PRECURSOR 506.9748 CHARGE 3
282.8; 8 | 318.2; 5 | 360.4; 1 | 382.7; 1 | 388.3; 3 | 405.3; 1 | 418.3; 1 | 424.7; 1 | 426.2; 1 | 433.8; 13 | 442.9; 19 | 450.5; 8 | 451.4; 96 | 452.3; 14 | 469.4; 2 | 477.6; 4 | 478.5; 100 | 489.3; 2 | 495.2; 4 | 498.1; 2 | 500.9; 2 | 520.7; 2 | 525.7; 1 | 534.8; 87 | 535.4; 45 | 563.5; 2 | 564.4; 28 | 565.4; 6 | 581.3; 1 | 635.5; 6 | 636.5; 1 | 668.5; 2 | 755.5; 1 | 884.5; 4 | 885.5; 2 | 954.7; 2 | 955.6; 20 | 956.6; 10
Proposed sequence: (tmtpro)-IYSSEAIK(tmtpro)
Probability correct: 0.99
Mods: a TMTpro tag on the N-terminus and a TMTpro tag on K8; Molecular formula: C57[13C]14H117N11[15N]4O20; Explained intensity: 82%; Bond coverage: 3 of 7; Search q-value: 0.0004; Neutral mass: 1517.903 Da; Stretches of unproven order: I1-E5
Identified fragments: 282.8 y2++; 318.2 y3++; 433.8 b5-H2O++; 442.9 b5++; 451.4 y1; 452.3 y1 M+1; 478.5 b6++; 534.8 b7++; 564.4 y2; 565.4 y2 M+1; 635.5 y3; 636.5 y3 M+1; 884.5 b5; 885.5 b5 M+1; 955.6 b6; 956.6 b6 M+1

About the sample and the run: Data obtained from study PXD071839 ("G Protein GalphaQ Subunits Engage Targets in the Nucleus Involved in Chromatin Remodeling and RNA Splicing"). The sample was sourced from Homo sapiens. Digestion: trypsin. The mass spectrometer used was Orbitrap Fusion, with CID as the fragmentation method. Low-resolution MS/MS; allow 0.5 m/z on fragment masses.